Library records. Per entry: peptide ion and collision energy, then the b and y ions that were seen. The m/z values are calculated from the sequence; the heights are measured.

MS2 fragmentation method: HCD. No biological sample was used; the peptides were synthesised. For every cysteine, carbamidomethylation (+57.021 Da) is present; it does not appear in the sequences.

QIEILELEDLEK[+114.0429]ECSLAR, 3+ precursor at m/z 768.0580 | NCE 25
175.119(12) "y1"
242.150(23) "b2"
246.156(12) "y2"
359.240(6) "y3"
371.193(13) "b3"
446.272(15) "y4"
484.277(7) "b4"
489.245(17) "y7++"
553.767(9) "y8++"
597.361(4) "b5"
606.303(27) "y5"
610.309(11) "y9++"
667.822(18) "y10++"
726.403(4) "b6"
732.343(26) "y11++"
735.345(37) "y6"
788.885(51) "y12++"
839.487(2) "b7"
853.407(71) "y13++"
909.949(100) "y14++"
966.491(23) "y15++"
968.530(1) "b8"
977.483(21) "y7"
1031.012(54) "y16++"
1083.557(4) "b9"
1087.554(4) "y17++"
1106.526(18) "y8"
1219.610(5) "y9"
1334.637(8) "y10"
1463.679(5) "y11"
1576.764(2) "y12"

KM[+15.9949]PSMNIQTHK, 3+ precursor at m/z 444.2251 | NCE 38
147.113(100) "y1"
276.138(33) "b2"
284.172(67) "y2"
385.219(43) "y3"
460.222(43) "b4"
513.278(37) "y4"
591.263(13) "b5"
626.362(23) "y5"
705.306(10) "b6"
740.405(17) "y6"
958.477(13) "y8"

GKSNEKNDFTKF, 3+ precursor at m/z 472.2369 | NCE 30
166.086(83) "y1"
186.124(60) "b2"
271.652(2) "y4++"
273.156(5) "b3"
294.181(41) "y2"
322.672(3) "b6++"
379.693(8) "b7++"
387.199(6) "b4"
395.229(22) "y3"
437.207(19) "b8++"
450.235(5) "y7++"
510.741(6) "b9++"
514.756(3) "y8++"
516.241(13) "b5"
542.297(23) "y4"
561.265(10) "b10++"
571.777(11) "y9++"
615.293(100) "y10++"
625.312(13) "b11++"
644.336(12) "b6"
657.324(18) "y5"
758.379(2) "b7"
771.367(23) "y6"
873.406(4) "b8"
899.462(4) "y7"
1020.474(5) "b9"
1028.505(3) "y8"
1121.522(8) "b10"

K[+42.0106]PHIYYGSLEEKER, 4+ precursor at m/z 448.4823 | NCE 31
175.119(23) "y1"
203.116(5) "b3++"
216.632(4) "y3++"
259.658(5) "b4++"
268.166(11) "b2"
281.153(7) "y4++"
304.162(20) "y2"
341.190(6) "b5++"
345.674(5) "y5++"
370.852(2) "y9+++"
402.217(21) "y6++"
405.224(100) "b3"
422.721(1) "b6++"
432.257(29) "y3"
445.733(28) "y7++"
451.232(4) "b7++"
474.243(93) "y8++"
494.748(3) "b8++"
508.588(19) "y12+++"
518.309(52) "b4"
540.939(24) "y13+++"
555.775(79) "y9++"
561.299(53) "y4"
637.307(27) "y10++"
681.372(32) "b5"
690.342(72) "y5"
693.849(11) "y11++"
762.378(3) "y12++"
803.426(21) "y6"
844.435(2) "b6"
890.458(14) "y7"
901.457(8) "b7"
947.479(42) "y8"
988.489(9) "b8"
1110.543(12) "y9"
1273.606(2) "y10"

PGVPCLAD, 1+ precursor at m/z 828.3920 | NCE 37
155.081(10) "b2"
254.150(11) "b3"
351.203(9) "b4"
478.197(9) "y4"
511.233(6) "b5"
575.249(100) "y5"
624.317(11) "b6"
674.318(4) "y6"
695.354(9) "b7"